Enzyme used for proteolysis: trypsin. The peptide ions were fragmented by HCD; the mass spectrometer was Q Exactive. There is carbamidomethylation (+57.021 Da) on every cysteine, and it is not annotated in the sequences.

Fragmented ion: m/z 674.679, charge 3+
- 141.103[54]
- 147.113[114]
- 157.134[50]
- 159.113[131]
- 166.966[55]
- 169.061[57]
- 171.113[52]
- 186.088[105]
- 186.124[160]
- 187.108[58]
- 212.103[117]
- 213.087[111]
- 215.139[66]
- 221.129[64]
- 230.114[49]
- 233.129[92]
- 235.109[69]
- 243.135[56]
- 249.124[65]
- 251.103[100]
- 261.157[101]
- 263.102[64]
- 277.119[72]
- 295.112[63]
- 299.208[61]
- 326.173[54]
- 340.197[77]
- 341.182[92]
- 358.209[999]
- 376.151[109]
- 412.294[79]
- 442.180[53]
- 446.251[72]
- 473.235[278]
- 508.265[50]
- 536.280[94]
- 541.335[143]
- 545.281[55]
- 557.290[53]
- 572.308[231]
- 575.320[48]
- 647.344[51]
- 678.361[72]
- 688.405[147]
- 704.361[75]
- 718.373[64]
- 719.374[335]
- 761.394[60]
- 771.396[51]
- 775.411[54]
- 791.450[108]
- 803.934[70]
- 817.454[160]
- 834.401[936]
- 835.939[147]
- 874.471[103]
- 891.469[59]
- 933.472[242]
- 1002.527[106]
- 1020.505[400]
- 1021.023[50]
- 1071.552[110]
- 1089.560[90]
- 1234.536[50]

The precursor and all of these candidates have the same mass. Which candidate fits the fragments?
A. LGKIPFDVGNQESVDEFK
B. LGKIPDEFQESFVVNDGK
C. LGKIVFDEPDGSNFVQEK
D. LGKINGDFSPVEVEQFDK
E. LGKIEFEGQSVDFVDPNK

LGKIEFEGQSVDFVDPNK (E).

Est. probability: 0.99
Annotation: 141.103 (b3-H2O++), 147.113 (y1), 159.113 (internal SV-CO), 171.113 (b2), 186.088 (internal GQ), 186.124 (internal GK), 187.108 (internal SV), 212.103 (internal PN), 213.087 (internal DP), 215.139 (internal IE-CO), 235.109 (internal DF-CO), 243.135 (internal IE), 249.124 (internal EF-CO), 261.157 (y2), 263.102 (internal DF), 277.119 (internal EF), 299.208 (b3), 340.197 (y3-H2O), 341.182 (y3-NH3), 358.209 (y3), 412.294 (b4), 473.235 (y4), 536.280 (b10-H2O++), 541.335 (b5), 545.281 (b10++), 572.308 (y5), 688.405 (b6), 719.374 (y6), 775.411 (b14++), 817.454 (b7), 834.401 (y7), 874.471 (b8), 933.472 (y8), 1002.527 (b9), 1020.505 (y9), 1071.552 (b10-H2O), 1089.560 (b10)